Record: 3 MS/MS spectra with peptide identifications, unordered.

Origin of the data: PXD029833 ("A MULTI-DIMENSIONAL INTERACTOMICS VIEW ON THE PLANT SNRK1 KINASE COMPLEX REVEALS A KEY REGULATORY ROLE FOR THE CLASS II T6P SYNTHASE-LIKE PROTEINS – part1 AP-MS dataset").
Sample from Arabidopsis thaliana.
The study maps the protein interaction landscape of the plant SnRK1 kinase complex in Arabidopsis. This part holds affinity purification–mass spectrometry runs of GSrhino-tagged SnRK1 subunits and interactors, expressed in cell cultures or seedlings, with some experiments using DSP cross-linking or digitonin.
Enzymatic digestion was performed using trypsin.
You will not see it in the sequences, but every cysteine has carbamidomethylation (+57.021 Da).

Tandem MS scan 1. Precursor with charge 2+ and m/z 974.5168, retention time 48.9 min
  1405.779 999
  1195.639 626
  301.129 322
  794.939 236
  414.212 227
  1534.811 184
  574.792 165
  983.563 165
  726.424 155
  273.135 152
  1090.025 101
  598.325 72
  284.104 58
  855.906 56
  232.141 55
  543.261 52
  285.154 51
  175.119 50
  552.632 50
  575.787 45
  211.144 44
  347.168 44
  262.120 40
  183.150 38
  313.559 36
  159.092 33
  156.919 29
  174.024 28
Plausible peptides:
* NWLEPLPDGSLPNINIR, 90%
Precursor mass error: -1.2 ppm
Fragment assignments: {"159.09": "Imm-W", "175.12": "y1+", "183.15": "PL-CO internal", "211.14": "PL internal", "273.14": "a2+", "284.10": "b2-NH3+", "301.13": "b2+", "414.21": "b3+", "543.26": "b4+", "598.33": "y11++", "726.42": "y6+", "983.56": "y9+", "1195.64": "y11+", "1405.78": "y13+", "1534.81": "y14+"}

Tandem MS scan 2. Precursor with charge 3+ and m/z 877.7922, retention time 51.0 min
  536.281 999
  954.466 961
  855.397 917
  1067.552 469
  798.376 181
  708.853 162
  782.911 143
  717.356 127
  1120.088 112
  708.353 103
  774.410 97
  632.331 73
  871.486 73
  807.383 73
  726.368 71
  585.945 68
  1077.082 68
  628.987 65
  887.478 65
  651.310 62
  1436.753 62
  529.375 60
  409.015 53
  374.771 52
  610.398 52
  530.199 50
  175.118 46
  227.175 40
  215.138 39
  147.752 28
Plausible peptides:
* YTQSGGVRPFGLSTLIVGFDPYTR, 90%
Precursor mass error: +2.1 ppm
Fragment assignments: {"175.12": "y1+", "215.14": "TL internal", "227.18": "LI internal", "536.28": "y4+", "632.33": "b12++", "651.31": "y5+", "717.36": "b14-H2O++", "726.37": "b14++", "782.91": "b15++", "798.38": "y6+", "855.40": "y7+", "954.47": "y8+", "1067.55": "y9+", "1120.09": "y21++"}

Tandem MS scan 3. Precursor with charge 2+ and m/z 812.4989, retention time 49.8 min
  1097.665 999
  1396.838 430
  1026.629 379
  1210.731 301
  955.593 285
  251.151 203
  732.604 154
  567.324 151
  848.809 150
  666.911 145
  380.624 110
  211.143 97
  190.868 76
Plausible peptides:
* KVWIAAGDIILVGLR, 90%
Precursor mass error: -2.4 ppm
Fragment assignments: {"211.14": "b2-NH3+", "955.59": "y9+", "1026.63": "y10+", "1097.67": "y11+", "1396.84": "y13+"}